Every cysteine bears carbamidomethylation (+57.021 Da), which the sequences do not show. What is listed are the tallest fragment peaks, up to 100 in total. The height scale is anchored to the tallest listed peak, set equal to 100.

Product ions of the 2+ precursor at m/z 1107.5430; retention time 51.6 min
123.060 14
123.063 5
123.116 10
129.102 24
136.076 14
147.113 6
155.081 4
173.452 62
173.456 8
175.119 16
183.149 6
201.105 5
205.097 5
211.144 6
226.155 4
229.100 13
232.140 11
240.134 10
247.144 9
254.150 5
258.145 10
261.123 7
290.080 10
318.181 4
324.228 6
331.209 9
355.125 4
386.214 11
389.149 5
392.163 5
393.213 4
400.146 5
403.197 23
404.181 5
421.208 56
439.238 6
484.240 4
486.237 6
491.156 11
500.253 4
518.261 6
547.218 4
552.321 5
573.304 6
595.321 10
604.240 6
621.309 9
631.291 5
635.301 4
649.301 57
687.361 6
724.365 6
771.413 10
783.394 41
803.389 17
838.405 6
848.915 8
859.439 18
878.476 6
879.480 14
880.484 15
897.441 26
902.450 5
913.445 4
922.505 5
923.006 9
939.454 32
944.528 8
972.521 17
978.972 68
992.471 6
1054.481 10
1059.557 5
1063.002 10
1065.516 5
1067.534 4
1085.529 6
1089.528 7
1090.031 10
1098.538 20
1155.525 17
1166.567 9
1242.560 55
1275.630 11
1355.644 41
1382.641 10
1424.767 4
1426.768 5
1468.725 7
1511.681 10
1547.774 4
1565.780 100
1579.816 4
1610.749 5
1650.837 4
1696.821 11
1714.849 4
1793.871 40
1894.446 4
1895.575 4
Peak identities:
* 136.076 = Y immonium
* 175.119 = y1
* 183.149 = internal-PI-CO
* 201.105 = internal-PM-CO
* 211.144 = internal-PI
* 229.100 = internal-PM
* 232.140 = y2
* 240.134 = b2-H2O
* 258.145 = b2
* 261.123 = internal-YP
* 324.228 = internal-PII
* 331.209 = y3
* 392.163 = internal-YPM
* 393.213 = a3
* 403.197 = b3-H2O
* 404.181 = b3-NH3
* 421.208 = b3
* 439.238 = internal-PMPI
* 500.253 = b4-H2O
* 518.261 = b4
* 552.321 = internal-PMPII
* 595.321 = y5
* 621.309 = a5
* 631.291 = b5-H2O
* 649.301 = b5
* 724.365 = y6
* 783.394 = y14^2
* 838.405 = y7
* 848.915 = y15^2
* 859.439 = b7
* 897.441 = y16^2
* 939.454 = y8
* 944.528 = a8
* 972.521 = b8
* 978.972 = y17^2
* 1054.481 = y9
* 1059.557 = b9
* 1098.538 = precursor-H2O^2
* 1155.525 = y10
* 1242.560 = y11
* 1275.630 = b11
* 1355.644 = y12
* 1468.725 = y13
* 1547.774 = y14-H2O
* 1565.780 = y14
* 1696.821 = y15
* 1793.871 = y16
ID: KEYPMPIISTDTNETYVGR
ID confidence: 99%
Close rivals: none close
Formula: C97H152N24O33S
Calculated mass: 2213.0674 Da
Mass error: +1.8 ppm
Explained intensity: 66%
Backbone bonds with an ion: 16 of 18
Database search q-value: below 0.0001
Probable second peptide in the scan: NSCEIVESETYMGGGTLPNR, 2+, precursor 1107.50. Ions: y3 386.214, b4 491.156, b5 604.240, y8 771.413, y9 902.450, y10 1065.516, y11 1166.567, y13 1382.641, y14 1511.681, y15 1610.749

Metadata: The study's record names Sulfurospirillum multivorans and Sulfurospirillum cavolei NBRC 109482. Experimental condition: material: cells; extract: crude extract, short SDS gel cleanup. Peptides were produced with trypsin as the protease. Mass spectrometer Orbitrap Fusion, fragmentation HCD.